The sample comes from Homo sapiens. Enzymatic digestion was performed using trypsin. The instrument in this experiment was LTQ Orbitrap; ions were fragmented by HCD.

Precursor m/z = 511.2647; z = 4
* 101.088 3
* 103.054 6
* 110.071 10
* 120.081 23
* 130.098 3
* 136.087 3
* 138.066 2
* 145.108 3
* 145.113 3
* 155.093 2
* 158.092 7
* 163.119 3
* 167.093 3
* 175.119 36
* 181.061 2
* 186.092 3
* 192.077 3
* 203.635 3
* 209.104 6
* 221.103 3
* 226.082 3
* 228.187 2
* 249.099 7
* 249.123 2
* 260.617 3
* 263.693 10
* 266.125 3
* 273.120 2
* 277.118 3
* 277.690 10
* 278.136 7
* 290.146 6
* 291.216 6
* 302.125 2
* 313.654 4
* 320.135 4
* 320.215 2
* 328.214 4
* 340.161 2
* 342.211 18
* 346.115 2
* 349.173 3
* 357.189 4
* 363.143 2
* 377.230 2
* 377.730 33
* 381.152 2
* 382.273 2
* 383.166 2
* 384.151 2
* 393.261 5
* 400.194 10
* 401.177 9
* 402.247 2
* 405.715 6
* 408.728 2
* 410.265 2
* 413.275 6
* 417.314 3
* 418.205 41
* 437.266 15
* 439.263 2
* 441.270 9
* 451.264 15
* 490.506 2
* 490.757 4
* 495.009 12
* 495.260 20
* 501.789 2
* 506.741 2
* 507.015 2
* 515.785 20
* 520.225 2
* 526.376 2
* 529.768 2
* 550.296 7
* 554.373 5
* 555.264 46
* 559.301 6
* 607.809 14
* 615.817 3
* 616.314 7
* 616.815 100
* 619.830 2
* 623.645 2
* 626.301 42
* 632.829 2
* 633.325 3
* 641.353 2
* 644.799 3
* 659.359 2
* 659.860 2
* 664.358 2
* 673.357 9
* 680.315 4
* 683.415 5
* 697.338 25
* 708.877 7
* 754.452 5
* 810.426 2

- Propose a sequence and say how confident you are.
  #1 (+144.10)-K(+144.10)HEAFESDLAAHQDR: firm

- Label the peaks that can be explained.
  616.815 -> b8(2+), 555.264 -> y4, 626.301 -> y5, 418.205 -> y3, 175.119 -> y1, 377.730 -> b4(2+), 697.338 -> y6, 120.081 -> imm. F, 515.785 -> b6(2+), 342.211 -> b3(2+), 451.264 -> b5(2+), 607.809 -> b8-H2O(2+), 400.194 -> y3-H2O, 110.071 -> imm. H, 277.690 -> b2(2+), 673.357 -> b9(2+), 401.177 -> y3-NH3, 708.877 -> b10(2+), 550.296 -> b7-H2O(2+), 278.136 -> y4(2+), 158.092 -> y1-NH3, 209.104 -> int(AH), 405.715 -> y7(2+), 559.301 -> b7(2+), 290.146 -> y2, 683.415 -> b3, 754.452 -> b4, 554.373 -> b2, 313.654 -> y5(2+), 680.315 -> y12(2+), 417.314 -> b1, 277.118 -> int(FE), 349.173 -> y6(2+), 266.125 -> int(HQ), 644.799 -> y11(2+), 810.426 -> y7, 340.161 -> y6-H2O(2+), 664.358 -> b9-H2O(2+), 526.376 -> a2, 273.120 -> y2-NH3, 249.123 -> int(FE-CO), 507.015 -> p-NH3(4+), 506.741 -> y9(2+), 381.152 -> int(HQD)

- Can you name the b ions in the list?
  b1, b2, b3, b4, b5, b6, b7, b8, b9 and b10.

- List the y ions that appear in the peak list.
  y1, y2, y3, y4, y5, y6, y7, y9, y11 and y12.

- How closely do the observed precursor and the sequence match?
  The calculated m/z is 511.2628, so the error is +3.7 ppm.